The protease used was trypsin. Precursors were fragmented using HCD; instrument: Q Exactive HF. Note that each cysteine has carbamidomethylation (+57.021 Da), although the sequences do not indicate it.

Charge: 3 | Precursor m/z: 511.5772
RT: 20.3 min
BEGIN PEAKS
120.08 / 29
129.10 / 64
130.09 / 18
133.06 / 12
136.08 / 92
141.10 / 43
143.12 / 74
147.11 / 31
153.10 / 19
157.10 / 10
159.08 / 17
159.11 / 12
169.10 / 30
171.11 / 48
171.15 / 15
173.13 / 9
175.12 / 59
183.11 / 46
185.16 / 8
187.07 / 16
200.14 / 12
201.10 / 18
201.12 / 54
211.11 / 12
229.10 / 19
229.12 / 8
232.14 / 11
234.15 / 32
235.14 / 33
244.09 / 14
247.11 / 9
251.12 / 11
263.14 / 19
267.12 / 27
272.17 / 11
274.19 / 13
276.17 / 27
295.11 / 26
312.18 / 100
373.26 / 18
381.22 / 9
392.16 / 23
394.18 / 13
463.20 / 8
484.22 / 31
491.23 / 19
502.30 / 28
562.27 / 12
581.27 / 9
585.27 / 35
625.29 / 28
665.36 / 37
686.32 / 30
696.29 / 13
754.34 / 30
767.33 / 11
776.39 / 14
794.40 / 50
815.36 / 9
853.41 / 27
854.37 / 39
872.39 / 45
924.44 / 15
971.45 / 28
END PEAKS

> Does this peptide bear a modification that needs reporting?
No, none.

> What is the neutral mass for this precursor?
It comes to 1531.710 Da, via (m/z − 1.00728) × 3.

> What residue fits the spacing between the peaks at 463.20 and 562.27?
For a gap of 99.07, the match is valine (V), with residue mass 99.07.

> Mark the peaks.
175.12: y1 +R
312.18: y2 +H
484.22: y4 +GD
585.27: y5 +T
686.32: y6 +T
815.36: y7 +E
872.39: y8 +G
971.45: y9 +V
169.10: b2 +AP
463.20: b4 +MY
562.27: b5 +V
854.37: y8-H2O
141.10: a2
392.16: internal PMY
394.18: internal MYV
491.23: internal PMYV
136.08: imm(Y)

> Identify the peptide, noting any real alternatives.
APMYVVGETTGDHR 0.99